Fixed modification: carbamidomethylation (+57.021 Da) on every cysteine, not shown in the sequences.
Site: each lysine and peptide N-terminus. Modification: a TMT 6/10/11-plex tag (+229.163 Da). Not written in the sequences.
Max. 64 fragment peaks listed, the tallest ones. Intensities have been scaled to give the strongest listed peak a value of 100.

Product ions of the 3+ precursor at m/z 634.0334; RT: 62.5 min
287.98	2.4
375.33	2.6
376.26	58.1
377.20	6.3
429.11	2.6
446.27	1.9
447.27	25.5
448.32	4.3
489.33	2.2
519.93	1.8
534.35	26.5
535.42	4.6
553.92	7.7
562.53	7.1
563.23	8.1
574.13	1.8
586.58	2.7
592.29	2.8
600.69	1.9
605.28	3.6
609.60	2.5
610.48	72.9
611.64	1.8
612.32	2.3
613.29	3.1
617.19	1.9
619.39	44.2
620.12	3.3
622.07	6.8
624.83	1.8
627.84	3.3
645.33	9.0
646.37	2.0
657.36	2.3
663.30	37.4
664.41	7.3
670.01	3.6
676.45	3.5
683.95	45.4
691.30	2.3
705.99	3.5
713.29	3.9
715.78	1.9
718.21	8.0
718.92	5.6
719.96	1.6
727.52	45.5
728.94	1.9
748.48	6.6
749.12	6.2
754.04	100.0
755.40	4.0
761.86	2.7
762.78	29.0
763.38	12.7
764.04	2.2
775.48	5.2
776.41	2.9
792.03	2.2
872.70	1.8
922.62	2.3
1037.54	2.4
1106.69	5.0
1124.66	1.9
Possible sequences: {"SIFVVFDSIESAK": 0.99}
Calculated mass: 1899.0759 Da | Matched intensity: 79% | Bonds covered: 9 of 12 | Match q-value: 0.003 | From protein: Lupus La protein (SSB, P05455) | Precursor neutral mass: 1899.078 Da | Specificity: one end was not made by the enzyme | Order taken from the database: S1-V4
What each peak is:
mz,ion
754.04,b12-H2O++
610.48,b9-H2O++
376.26,y1
727.52,b11++
683.95,b10++
619.39,b9++
663.30,y4
762.78,b12++
534.35,y3
447.27,y2
645.33,y4-H2O
563.23,y8++ or b8++
718.21,b11-H2O++
664.41,y4 isotope
377.20,y1 isotope
775.48,b5
535.42,y3 isotope
448.32,y2 isotope
676.45,b4
1037.54,b7
922.62,b6
1124.66,b8

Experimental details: The sample is from Homo sapiens. Digestion protease: trypsin. Fragment spectra were generated by CID and measured on Orbitrap Fusion. Fragment m/z values are accurate only to about 0.5.